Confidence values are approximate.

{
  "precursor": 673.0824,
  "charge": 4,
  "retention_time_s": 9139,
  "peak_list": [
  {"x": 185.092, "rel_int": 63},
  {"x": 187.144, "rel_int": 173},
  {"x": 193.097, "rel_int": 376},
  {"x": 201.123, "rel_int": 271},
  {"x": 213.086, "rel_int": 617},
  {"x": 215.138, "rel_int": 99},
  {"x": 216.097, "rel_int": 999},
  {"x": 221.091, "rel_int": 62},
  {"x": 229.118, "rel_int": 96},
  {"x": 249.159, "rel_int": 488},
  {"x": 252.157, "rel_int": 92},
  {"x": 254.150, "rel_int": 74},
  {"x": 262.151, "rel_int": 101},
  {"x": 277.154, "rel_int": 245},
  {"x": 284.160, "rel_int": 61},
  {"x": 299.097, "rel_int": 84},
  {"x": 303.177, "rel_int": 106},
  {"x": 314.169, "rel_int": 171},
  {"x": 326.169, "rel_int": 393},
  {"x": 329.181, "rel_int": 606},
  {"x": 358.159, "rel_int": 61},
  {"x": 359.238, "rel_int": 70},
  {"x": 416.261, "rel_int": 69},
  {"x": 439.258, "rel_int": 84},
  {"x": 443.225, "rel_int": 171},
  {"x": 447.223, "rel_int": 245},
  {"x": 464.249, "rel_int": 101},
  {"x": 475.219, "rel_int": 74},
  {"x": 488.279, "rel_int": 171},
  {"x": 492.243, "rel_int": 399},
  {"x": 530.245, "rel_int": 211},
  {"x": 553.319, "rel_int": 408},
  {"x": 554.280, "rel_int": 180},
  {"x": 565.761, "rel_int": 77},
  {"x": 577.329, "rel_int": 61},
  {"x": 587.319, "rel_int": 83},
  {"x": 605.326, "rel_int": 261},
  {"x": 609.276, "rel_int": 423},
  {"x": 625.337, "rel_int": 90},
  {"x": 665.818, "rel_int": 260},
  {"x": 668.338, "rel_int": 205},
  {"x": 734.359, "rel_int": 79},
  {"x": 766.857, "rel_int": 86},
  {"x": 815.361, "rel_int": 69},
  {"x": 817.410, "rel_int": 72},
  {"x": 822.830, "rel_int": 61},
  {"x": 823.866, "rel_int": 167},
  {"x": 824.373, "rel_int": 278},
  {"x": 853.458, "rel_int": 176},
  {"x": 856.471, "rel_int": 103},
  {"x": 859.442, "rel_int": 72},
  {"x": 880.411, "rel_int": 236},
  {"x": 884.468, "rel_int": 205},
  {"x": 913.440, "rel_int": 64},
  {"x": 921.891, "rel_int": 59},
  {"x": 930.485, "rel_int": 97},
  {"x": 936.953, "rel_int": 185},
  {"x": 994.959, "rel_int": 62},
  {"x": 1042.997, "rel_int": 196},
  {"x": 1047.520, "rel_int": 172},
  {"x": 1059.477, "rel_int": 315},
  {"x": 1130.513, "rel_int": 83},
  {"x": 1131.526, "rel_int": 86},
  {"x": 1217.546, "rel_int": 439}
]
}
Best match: TNLYIPDILDNSISAGC[+45.9877]GKDHLQR (0.99)
PTMs: methylthio (MMTS) blocking on C17
Theoretical neutral mass: 2688.3000 Da
Error: +0.2 ppm
Intensity explained: 74%
Cleavages seen: 16 of 23
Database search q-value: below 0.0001
Protein's organism: Saccharomyces cerevisiae
Order not fixed by the main ion series: T1-N2, P6-D7, D10-S12, G16-C17, G18-K19, Q23-R24
Annotation: 185.092: int(PD-CO) | 201.123: int(SI) | 213.086: int(PD) | 216.097: b2 | 229.118: int(DI) | 249.159: int(LY-CO) | 277.154: int(LY) | 303.177: y2 | 326.169: int(IPD) | 329.181: b3 | 416.261: y3 | 464.249: a4 | 475.219: b4-NH3 | 492.243: b4 | 530.245: y9++ | 553.319: y4 | 554.280: int(PDILD) | 565.761: y10++ | 577.329: a5 | 587.319: b5-H2O | 605.326: b5 | 609.276: y11++ | 665.818: y12++ | 668.338: y5 | 815.361: y15-NH3++ | 817.410: b7 | 823.866: y15++ | 824.373: y15++ iso1 | 853.458: y7 | 880.411: y16++ | 930.485: b8 | 936.953: y17++ | 1042.997: y19++ | 1059.477: y9 | 1130.513: y10 | 1131.526: y10 iso1 | 1217.546: y11

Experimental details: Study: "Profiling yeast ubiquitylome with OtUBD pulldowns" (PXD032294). The sample was sourced from Saccharomyces cerevisiae. The study tests an affinity resin built from a high-affinity ubiquitin-binding domain (OtUBD) for enriching ubiquitylated proteins from budding yeast lysates. One experiment compares OtUBD resin with a control resin under native and denaturing lysis. A second compares OtUBD-enriched ubiquitylomes of wild-type yeast with E3 ligase deletion strains (bre1Δ, pib1Δ) by label-free quantitation. Cleavage enzyme: trypsin. Acquisition instrument: Q Exactive.